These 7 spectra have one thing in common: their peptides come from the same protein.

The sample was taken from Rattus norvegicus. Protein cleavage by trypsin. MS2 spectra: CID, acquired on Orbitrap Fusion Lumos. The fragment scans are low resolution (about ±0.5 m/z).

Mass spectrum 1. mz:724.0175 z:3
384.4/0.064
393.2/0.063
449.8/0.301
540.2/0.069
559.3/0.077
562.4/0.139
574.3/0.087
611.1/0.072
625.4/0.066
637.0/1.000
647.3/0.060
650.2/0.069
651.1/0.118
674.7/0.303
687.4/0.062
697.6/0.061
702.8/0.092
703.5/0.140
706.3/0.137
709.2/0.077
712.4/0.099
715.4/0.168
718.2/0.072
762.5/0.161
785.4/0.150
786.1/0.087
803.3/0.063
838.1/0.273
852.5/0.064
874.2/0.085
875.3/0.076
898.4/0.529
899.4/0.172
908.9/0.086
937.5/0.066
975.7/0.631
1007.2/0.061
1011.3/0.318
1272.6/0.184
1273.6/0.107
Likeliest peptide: (tmt)-DDNPNLPPFQRPEAEAM
Conf.: confident
Peak assignments: b6++ 449.8, y9++ 540.2, b3+ 574.3, y11++ 637.0, y6+ 647.3, parent-H2O+++ 718.2, b11++ 762.5, b5+ 785.4, y7+ 803.3, b6+ 898.4, b6+ iso1 899.4, b15++ 975.7, b16++ 1011.3, y11+ 1272.6, y11+ iso1 1273.6

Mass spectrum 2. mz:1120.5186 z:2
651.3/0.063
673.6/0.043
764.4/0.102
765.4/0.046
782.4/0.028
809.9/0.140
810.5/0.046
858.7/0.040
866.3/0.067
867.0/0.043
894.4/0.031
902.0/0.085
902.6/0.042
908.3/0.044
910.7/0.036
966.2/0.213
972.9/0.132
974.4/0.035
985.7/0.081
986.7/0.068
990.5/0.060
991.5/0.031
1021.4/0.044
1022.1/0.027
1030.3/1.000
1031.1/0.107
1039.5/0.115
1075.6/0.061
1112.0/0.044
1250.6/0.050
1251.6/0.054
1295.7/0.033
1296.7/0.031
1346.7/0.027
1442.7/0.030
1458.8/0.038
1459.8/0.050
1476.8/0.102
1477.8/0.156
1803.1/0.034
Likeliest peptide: (tmt)-C(cam)C(cam)TLPEAQRLPC(cam)VEDY
Conf.: confident
Peak assignments: b3+ 651.3, b4+ 764.4, b4+ iso1 765.4, y6+ 782.4, b14++ 972.9, b6+ 990.5, b6+ iso1 991.5, b15++ 1030.3, y10+ 1250.6, b10+ 1458.8, y12-NH3+ 1459.8, y12+ 1476.8

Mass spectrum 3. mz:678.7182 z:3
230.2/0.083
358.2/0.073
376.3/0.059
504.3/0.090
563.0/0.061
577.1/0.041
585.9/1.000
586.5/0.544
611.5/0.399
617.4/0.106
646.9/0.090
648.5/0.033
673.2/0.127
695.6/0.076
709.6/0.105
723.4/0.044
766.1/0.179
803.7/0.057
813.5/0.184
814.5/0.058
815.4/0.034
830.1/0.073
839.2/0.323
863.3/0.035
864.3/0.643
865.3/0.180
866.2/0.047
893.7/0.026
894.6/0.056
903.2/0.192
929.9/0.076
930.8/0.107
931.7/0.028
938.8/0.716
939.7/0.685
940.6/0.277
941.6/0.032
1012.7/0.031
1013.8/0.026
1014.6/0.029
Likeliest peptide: (tmt)-QAC(cam)C(cam)DK(tmt)PVLQK(tmt)
Conf.: confident
Peak assignments: b1+ 358.2, y1+ 376.3, y2+ 504.3, y6++ 585.9, b6++ 611.5, y3+ 617.4, b8++ 709.6, y8++ 723.4, b9++ 766.1, y9++ 803.7, y5+ 813.5, y5+ iso1 814.5, y10++ 839.2, b5+ 864.3, b5+ iso1 865.3

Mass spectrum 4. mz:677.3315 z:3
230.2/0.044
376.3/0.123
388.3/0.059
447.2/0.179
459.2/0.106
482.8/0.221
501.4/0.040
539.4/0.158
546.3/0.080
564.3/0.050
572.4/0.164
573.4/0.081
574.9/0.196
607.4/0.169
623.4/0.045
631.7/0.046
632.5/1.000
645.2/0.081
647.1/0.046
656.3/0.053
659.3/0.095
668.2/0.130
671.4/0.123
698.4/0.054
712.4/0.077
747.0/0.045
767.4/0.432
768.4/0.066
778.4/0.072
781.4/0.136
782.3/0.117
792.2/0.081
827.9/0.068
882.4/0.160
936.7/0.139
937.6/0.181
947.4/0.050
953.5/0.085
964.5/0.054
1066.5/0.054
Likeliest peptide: (tmt)-RDNYGELADC(cam)C(cam)AK(tmt)
Conf.: confident
Peak assignments: y1+ 376.3, y2+ 447.2, b6++ 482.8, b2+ 501.4, b7++ 539.4, b8++ 574.9, y3+ 607.4, b9-H2O++ 623.4, b9++ 632.5, parent-H2O+++ 671.4, b10++ 712.4, y4+ 767.4, y4+ iso1 768.4, b4+ 778.4, b11++ 792.2, b12++ 827.9, y5+ 882.4, b6-NH3+ 947.4, y6+ 953.5, b6+ 964.5, y7+ 1066.5

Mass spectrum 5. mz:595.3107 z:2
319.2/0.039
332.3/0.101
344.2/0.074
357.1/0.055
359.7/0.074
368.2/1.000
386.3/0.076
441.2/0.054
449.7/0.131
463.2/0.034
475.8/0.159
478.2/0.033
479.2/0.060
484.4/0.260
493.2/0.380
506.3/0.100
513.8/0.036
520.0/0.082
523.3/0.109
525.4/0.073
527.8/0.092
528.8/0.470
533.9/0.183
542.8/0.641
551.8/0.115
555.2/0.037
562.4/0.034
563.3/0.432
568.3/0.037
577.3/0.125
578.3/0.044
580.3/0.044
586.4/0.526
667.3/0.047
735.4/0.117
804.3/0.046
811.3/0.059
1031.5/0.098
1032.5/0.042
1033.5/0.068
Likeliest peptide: (tmt)-RHPDYSVS
Conf.: confident
Peak assignments: b4++ 368.2, b1+ 386.3, b5++ 449.7, b6++ 493.2, b2-NH3+ 506.3, b2+ 523.3, b7++ 542.8, parent-H2O++ 586.4, y6+ 667.3, b4+ 735.4, y7+ 804.3

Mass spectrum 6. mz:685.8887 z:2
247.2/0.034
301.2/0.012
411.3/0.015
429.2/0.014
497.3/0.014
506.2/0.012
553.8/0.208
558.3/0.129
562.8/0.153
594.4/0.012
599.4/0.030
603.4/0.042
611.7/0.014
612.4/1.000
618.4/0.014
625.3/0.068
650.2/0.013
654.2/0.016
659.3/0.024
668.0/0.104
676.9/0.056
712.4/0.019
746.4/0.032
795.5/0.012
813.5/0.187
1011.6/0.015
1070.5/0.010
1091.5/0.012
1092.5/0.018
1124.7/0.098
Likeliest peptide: (tmt)-APQVSTPTLVE
Conf.: confident
Peak assignments: y2+ 247.2, b1+ 301.2, y5+ 558.3, b4+ 625.3, y6+ 659.3, parent-H2O++ 676.9, y7+ 746.4, b6+ 813.5, b8+ 1011.6, b9+ 1124.7

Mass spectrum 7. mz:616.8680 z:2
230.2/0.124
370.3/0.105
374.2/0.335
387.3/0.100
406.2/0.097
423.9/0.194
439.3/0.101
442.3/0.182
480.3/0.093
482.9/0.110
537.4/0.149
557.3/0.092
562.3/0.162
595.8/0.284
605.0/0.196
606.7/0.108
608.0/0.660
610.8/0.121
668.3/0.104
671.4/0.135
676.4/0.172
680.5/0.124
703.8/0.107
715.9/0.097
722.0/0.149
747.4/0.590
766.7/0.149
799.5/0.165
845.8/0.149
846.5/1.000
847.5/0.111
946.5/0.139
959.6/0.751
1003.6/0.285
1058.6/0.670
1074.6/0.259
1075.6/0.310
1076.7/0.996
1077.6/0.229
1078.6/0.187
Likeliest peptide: (tmt)-GFQNAVLVR
Conf.: confident
Peak assignments: y3-NH3+ 370.3, y3+ 387.3, a2+ 406.2, y5+ 557.3, b3+ 562.3, parent-H2O++ 608.0, y6+ 671.4, b4+ 676.4, b5+ 747.4, y7+ 799.5, b6+ 846.5, b6+ iso1 847.5, y8+ 946.5, b7+ 959.6, b8+ 1058.6

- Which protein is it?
  Albumin (Alb, P02770).

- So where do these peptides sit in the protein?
  RDNYGELADCCAK (105-117), DDNPNLPPFQRPEAEAM (131-147), QACCDKPVLQK (300-310), RHPDYSVS (361-368), GFQNAVLVR (426-434), APQVSTPTLVE (439-449), CCTLPEAQRLPCVEDY (461-476).

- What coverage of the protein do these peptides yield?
  Sequence coverage is 14% (85 of 608 residues).